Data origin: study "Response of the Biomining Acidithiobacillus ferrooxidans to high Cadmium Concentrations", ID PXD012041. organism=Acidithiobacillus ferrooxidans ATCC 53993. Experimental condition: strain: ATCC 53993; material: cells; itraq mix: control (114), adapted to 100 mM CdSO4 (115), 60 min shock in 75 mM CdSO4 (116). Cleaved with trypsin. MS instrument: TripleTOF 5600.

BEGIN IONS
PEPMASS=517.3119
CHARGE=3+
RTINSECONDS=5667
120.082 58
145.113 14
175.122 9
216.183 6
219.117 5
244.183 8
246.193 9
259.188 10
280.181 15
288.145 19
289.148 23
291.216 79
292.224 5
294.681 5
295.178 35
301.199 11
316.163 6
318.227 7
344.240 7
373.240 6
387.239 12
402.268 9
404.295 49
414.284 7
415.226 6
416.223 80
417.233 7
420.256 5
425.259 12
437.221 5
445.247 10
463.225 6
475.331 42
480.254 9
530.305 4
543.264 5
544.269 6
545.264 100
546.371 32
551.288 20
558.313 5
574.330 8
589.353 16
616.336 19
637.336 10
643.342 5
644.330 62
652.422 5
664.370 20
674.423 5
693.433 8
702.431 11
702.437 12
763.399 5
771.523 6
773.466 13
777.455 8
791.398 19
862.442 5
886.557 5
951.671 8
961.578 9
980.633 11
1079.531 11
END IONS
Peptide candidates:
1. [+144.1021]-GK[+144.1021]DLAILAFGTR (0.99)
Mods: an iTRAQ 4-plex tag on the N-terminus and an iTRAQ 4-plex tag on K2; Elemental formula: C65[13C]6H120N18[15N]2O18; Precursor mass error: -6.0 ppm; Share of listed intensity explained: 23%; Backbone bonds with an ion: 7 of 11; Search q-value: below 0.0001; Source protein: 1-deoxy-D-xylulose-5-phosphate synthase (dxs, A0A2W1KL12); Protein's organism: Acidithiobacillus ferrooxidans
Assignments: 175.122: y1, 480.254: y4, 551.288: y5, 664.370: y6, 777.455: y7, 961.578: y9, 589.353: b3, 295.178: b3^2, 702.437: b4, 773.466: b5, 387.239: b5^2, 886.557: b6, 316.163: y3-17, 463.225: y4-17, 120.082: imm F